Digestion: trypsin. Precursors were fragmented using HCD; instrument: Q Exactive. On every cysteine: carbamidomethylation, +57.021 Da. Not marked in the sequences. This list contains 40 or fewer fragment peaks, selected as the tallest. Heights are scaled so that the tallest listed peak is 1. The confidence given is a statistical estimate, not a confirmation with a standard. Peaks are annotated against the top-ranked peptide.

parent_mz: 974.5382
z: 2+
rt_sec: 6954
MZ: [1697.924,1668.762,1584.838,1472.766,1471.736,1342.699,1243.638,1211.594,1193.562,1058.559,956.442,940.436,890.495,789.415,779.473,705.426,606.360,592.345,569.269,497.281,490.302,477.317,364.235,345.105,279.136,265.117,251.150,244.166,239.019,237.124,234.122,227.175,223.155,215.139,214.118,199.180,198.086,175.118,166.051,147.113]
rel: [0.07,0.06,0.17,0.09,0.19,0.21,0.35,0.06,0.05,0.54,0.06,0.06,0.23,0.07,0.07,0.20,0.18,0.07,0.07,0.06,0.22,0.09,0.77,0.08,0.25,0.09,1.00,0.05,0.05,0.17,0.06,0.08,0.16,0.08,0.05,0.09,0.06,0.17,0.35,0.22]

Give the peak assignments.
y1 (147.113), int II-CO (199.180), a2 (223.155), int II (227.175), b2 (251.150), b3 (364.235), b4 (477.317), y4 (490.302), int PATGNQ (569.269), b5 (606.360), b6 (705.426), y7 (789.415), y10 (1058.559), y12 (1243.638), y13 (1342.699), y14 (1471.736), y15 (1584.838), y16 (1697.924)

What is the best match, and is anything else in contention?
LHIIEVGQPATGNQPFVK
P(correct): 99%